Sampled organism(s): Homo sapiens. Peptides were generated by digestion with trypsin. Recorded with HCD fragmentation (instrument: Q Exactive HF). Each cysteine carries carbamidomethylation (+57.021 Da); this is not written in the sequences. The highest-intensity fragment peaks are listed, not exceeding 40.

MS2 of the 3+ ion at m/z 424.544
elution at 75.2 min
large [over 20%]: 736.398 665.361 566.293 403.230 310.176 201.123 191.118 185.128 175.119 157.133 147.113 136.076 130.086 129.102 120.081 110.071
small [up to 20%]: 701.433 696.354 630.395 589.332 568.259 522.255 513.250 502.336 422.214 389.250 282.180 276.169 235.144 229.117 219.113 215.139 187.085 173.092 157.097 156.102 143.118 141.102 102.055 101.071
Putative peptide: DIEAFKEEYK
Estimated probability: 99%
PTMs: none
Chemical formula: C58H86N12O20
Measured neutral mass: 1270.610 Da
Stretches of unproven order: D1-I2, E3-A4
Labelled peaks:
E immonium	102.055
F immonium	120.081
y1-H2O	129.102
y1-NH3	130.086
Y immonium	136.076
y1	147.113
a2	201.123
b2	229.117
y2	310.176
y6^2	422.214
y8-H2O^2	513.250
y8^2	522.255
y4	568.259
y5	696.354
Likely co-fragmented peptide: LAVYIDR, charge 2, m/z 425.25; its peaks: y1 175.119, b2 185.128, y3 403.230, y4 566.293, y5 665.361, y6 736.398